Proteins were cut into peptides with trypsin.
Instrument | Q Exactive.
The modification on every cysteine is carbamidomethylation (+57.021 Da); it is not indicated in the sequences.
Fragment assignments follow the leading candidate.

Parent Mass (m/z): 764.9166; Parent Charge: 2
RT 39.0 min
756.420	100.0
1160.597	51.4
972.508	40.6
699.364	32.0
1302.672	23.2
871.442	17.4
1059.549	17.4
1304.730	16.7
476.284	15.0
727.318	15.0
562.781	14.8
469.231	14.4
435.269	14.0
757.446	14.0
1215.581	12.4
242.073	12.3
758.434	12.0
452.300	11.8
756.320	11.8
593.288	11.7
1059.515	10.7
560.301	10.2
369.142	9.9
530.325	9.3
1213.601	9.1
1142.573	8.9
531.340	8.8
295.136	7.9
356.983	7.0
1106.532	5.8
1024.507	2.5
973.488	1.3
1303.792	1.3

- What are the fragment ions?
  530.33 (y4), 756.42 (y6 +PE), 871.44 (y7 +D), 972.51 (y8 +T), 1059.52 (y9 +S), 1160.60 (y10 +T), 1302.67 (y12 +AA), 1142.57 (y10-H2O), 1213.60 (y11-H2O), 699.36 (y13-H2O^2)

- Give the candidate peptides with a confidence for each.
  LLAATSTDPEELLR
Match confidence: 99%